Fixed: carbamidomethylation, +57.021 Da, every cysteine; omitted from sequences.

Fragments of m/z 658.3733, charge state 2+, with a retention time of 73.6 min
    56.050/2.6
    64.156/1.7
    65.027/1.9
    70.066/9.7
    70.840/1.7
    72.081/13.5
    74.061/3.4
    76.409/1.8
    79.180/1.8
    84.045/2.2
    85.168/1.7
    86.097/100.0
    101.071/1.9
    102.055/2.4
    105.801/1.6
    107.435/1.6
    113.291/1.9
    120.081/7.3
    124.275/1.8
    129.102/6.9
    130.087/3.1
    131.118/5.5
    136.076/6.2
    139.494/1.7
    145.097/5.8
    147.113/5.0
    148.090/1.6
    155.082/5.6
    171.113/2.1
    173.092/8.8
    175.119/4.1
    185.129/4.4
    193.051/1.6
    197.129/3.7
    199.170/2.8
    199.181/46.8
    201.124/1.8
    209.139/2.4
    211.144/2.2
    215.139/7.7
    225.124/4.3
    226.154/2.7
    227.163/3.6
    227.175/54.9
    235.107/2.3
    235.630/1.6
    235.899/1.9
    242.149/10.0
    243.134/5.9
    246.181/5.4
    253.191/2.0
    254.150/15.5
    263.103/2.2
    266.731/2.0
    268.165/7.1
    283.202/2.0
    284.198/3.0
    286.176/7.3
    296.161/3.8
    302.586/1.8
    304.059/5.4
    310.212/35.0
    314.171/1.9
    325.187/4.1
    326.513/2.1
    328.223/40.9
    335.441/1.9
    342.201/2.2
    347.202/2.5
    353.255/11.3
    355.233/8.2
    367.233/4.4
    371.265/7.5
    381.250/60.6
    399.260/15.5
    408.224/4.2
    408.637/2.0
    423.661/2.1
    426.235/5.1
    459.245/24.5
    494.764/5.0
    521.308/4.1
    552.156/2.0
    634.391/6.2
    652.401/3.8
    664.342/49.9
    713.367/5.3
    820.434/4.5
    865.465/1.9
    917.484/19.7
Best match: LLTAPGVPGYATR
Probability correct: 99%
Modified residues: none; Monoisotopic mass: 1314.7296 Da; Explained intensity: 76%; Cleavages seen: 7 of 12; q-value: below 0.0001; Taxon: Cryptococcus neoformans; Observed mass: 1314.732 Da
Assigned peaks: 86.097 is Imm-L/I | 381.250 is b4-H2O+ | 227.175 is b2+ | 664.342 is y6+ | 199.181 is a2+ | 328.223 is b3+ | 310.212 is b3-H2O+ | 459.245 is y9++ | 917.484 is y9+ | 399.260 is b4+ | 254.150 is internal PGV | 72.081 is Imm-V | 70.066 is Imm-P | 173.092 is internal TA | 215.139 is internal LT | 371.265 is a4+ | 286.176 is internal LTA | 268.165 is internal LTA-H2O | 136.076 is Imm-Y | 634.391 is b7-H2O+ | 145.097 is internal TA-CO | 155.082 is internal PG | 494.764 is y10++ | 820.434 is y8+ | 408.224 is internal PGVPG | 325.187 is internal APGV | 175.119 is y1+ | 652.401 is b7+ | 197.129 is internal VP | 74.061 is Imm-T | 347.202 is y3+ | 235.107 is internal YA

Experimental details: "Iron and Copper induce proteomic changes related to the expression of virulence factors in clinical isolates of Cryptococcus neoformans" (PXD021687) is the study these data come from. The analysed material came from Cryptococcus neoformans VNI. Conditions of this sample: strain: clinical isolate 2807 (VNI); material: cytoplasmic protein extract of yeast cells; medium: minimal medium. The digestion used trypsin. Instrument for these spectra: Q Exactive HF.